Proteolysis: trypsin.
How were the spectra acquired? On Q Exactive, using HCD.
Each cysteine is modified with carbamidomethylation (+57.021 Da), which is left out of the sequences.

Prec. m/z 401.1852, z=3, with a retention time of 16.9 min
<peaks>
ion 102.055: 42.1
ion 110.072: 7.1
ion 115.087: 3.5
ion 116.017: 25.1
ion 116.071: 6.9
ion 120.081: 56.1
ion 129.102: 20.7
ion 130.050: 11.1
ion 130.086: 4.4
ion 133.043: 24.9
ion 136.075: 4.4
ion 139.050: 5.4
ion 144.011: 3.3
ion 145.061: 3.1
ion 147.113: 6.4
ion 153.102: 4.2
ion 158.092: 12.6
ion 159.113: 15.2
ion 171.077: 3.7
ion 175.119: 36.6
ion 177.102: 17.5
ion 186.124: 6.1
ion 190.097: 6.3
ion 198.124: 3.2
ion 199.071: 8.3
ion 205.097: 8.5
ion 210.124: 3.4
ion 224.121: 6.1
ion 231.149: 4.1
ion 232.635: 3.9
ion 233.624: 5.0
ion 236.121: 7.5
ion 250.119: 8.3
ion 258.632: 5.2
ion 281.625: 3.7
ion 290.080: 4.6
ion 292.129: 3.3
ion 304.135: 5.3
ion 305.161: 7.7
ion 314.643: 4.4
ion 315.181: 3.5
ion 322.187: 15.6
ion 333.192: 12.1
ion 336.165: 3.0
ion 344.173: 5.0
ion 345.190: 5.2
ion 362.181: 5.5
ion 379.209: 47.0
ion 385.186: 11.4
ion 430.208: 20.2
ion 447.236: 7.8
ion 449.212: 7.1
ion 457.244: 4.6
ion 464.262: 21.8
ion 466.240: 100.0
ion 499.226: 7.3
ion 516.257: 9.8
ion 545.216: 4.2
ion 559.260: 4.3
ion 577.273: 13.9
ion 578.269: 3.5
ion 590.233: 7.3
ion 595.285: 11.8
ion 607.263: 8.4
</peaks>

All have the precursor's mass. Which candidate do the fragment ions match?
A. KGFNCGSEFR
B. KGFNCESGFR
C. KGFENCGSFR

Result: B, KGFNCESGFR.

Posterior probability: 99%
Assignments:
175.119	y1
322.187	y2
379.209	y3
466.240	y4
233.624	y4++
595.285	y5
186.124	b2
333.192	b3
447.236	b4
224.121	b4++
607.263	b5
304.135	b5++
158.092	y1-NH3
305.161	y2-NH3
362.181	y3-NH3
449.212	y4-NH3
577.273	y5-H2O
315.181	b3-H2O
430.208	b4-NH3
590.233	b5-NH3
145.061	internal SG
177.102	internal GF-CO
205.097	internal GF
290.080	internal CE
292.129	internal SGF
102.055	imm E
120.081	imm F
133.043	imm C(cam)